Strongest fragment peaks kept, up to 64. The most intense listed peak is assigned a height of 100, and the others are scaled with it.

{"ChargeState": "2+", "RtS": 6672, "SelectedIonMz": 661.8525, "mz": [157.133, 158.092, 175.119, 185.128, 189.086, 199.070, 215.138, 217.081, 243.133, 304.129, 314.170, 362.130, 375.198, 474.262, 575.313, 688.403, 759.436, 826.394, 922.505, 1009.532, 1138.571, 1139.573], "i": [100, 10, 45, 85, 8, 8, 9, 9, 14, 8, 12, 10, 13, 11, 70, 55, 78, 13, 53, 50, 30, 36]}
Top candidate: ALESYAITVAER - 99%
Formula: C58H95N15O20
Source protein: GTP cyclohydrolase-2 (ribA, Q9HWY1)
Location: 157-168
Order not shown by the fragments: A1-L2, A10-E11
Marked peaks: 175.12 [y1], 375.20 [y3], 474.26 [y4], 575.31 [y5], 688.40 [y6], 759.44 [y7], 922.51 [y8], 1009.53 [y9], 1138.57 [y10], 185.13 [b2], 314.17 [b3], 158.09 [y1-NH3], 157.13 [a2], 189.09 [internal ES-CO], 199.07 [internal ES-H2O], 215.14 [internal IT], 217.08 [internal ES], 243.13 [internal LE], 1139.57 [y10+i]

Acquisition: Species sampled: Pseudomonas aeruginosa PAO1. Conditions of this sample: material: cells; medium: M9 minimal medium; time: 16 h (mid-log phase). For digestion, trypsin was used. Mass spectrometer used: Q Exactive.